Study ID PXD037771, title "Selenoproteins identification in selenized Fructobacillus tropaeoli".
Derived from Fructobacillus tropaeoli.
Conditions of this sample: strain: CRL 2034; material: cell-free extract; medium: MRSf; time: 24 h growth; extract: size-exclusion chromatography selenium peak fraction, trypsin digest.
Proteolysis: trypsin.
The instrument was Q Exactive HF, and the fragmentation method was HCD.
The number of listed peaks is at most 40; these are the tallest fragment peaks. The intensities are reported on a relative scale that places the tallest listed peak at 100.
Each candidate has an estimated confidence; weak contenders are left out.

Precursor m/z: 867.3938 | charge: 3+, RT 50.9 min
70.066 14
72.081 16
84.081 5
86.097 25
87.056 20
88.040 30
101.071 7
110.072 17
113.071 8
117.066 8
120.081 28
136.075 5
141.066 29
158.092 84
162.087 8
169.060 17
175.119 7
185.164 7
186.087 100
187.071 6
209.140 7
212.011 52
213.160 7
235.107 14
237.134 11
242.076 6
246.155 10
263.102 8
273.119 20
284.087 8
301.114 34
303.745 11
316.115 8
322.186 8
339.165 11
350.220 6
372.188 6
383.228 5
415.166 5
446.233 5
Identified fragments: 175.119 [y1], 246.155 [y2], 446.233 [y4], 186.087 [b2], 301.114 [b3], 169.060 [b2-NH3], 284.087 [b3-NH3], 87.056 [a1], 158.092 [a2], 273.119 [a3], 187.071 [int AD], 209.140 [int HV-CO], 235.107 [int DF-CO], 237.134 [int HV], 263.102 [int DF], 316.115 [int DEA], 322.186 [int AIH], 350.220 [int IHV], 70.066 [immonium P], 72.081 [immonium V], 86.097 [immonium L/I], 88.040 [immonium D], 101.071 [immonium Q], 110.072 [immonium H], 120.081 [immonium F]
Suggested sequence: NADFDGDQMAIHVPLSDEAQAEAR (50%)